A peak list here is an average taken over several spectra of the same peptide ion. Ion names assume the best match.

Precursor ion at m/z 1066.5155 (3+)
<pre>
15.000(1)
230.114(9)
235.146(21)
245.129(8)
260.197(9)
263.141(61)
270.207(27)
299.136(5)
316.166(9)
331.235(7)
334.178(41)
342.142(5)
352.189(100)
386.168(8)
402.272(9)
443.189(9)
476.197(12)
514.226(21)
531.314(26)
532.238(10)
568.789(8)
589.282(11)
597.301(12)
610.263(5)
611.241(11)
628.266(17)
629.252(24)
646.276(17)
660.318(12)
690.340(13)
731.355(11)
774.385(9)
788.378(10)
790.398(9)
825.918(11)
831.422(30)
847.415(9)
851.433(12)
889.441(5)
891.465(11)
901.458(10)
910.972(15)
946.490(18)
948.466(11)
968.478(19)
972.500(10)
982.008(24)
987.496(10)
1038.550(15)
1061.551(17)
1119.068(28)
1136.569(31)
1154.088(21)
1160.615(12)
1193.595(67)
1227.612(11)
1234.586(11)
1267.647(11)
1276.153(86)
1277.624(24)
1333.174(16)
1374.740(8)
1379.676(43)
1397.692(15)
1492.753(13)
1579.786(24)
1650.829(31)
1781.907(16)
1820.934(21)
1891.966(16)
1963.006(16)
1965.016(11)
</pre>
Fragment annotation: y26++ 1276.153; y13 1193.595; y14 1379.676; y17 1650.829; y12 1136.569; y9 831.422; y5 531.314; b8-H2O 629.252; y16 1579.786; y21++ 982.008; y24++ 1154.088; b7-H2O 514.226; y19 1820.934; y10 968.478; y20++ 946.490; y21 1963.006; y20 1891.966; y29++ 1397.692; y19++ 910.972; y22++ 1038.550; y14++ 690.340; y15 1492.753; int. PFAC[+57.0215]IA 660.318; y13++ 597.301; int. PFAC[+57.0215] 476.197; int. PFAC[+57.0215]I 589.282; y25++ 1227.612; y17++ 825.918; b7 532.238; int. PFA 316.166; y4 402.272; y16++ 790.398; y2 260.197; b3 230.114; b6-H2O 443.189; b5-H2O 386.168; int. PF 245.129; y12++ 568.789; y3 331.235; b4-H2O 299.136
Sequence: TAGSSGAN[+0.9840]PFAC[+57.0215]IAAGIASLWGPAHGGAN[+0.9840]EAALK 99%
PTMs: deamidation on N8, carbamidomethylation on C12 and deamidation on N29 | Molecular formula: C139H213N39O46S | Cleavages seen: 22 of 33 | Organism: Escherichia coli | Stretches of unproven order: T1-G3, G6-A7, A11-C12, G16-I17, P23-A24, G26-N29, L33-K34

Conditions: The sample was taken from Escherichia coli. Fragmentation technique: HCD.